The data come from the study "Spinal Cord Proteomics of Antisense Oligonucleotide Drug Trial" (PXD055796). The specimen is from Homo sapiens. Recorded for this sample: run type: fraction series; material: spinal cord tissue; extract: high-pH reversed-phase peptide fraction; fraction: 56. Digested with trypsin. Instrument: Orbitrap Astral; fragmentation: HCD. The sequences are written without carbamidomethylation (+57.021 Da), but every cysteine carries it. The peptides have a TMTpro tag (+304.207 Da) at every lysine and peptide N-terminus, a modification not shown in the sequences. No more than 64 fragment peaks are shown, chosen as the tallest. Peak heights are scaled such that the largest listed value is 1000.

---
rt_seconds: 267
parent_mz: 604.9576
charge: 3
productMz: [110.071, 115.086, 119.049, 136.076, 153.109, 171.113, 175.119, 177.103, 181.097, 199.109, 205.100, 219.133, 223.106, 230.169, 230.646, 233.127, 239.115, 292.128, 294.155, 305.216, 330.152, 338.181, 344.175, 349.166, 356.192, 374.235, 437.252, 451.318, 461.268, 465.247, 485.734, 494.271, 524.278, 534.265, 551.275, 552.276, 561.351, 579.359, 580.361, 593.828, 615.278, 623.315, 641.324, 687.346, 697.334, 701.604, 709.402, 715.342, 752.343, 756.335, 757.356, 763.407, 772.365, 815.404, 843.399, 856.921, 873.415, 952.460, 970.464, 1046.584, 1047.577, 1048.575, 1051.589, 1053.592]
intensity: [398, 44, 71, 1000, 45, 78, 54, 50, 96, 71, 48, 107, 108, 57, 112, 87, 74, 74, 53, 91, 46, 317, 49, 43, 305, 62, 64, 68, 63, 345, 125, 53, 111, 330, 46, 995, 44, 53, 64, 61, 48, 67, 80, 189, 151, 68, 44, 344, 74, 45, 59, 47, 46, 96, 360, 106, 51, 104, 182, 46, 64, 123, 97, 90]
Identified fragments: y2 = 219.133, y3 = 356.192, y6 = 641.324, y7 = 772.365, y8 = 873.415, y9 = 970.464, y9²⁺ = 485.734, b1 = 465.247, b2 = 552.276, b3 = 715.342, b4 = 843.399, y3-H2O = 338.181, y5-H2O = 494.271, y6-H2O = 623.315, y9-H2O = 952.460, b2-H2O = 534.265, b3-H2O = 697.334, a1 = 437.252, a2 = 524.278, a3 = 687.346, a4 = 815.404, internal PT-CO = 171.113, internal PT-H2O = 181.097, internal PT = 199.109, internal HT = 239.115, internal YQ = 292.128, internal GVH = 294.155, internal PTMEGV = 615.278, imm H = 110.071, imm Y = 136.076, intact tag = 305.216
Call: CSYQPTMEGVHTV (confidence 99%)
Modifications: only the fixed ones; Formula: C71[13C]7H122N18[15N]2O25S2; Precursor mass error: +0.2 ppm; Explained intensity: 75%; Cleavages seen: 9 of 12; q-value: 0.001; Species: Homo sapiens; Residues the ladder does not order: E8-V10, T12-V13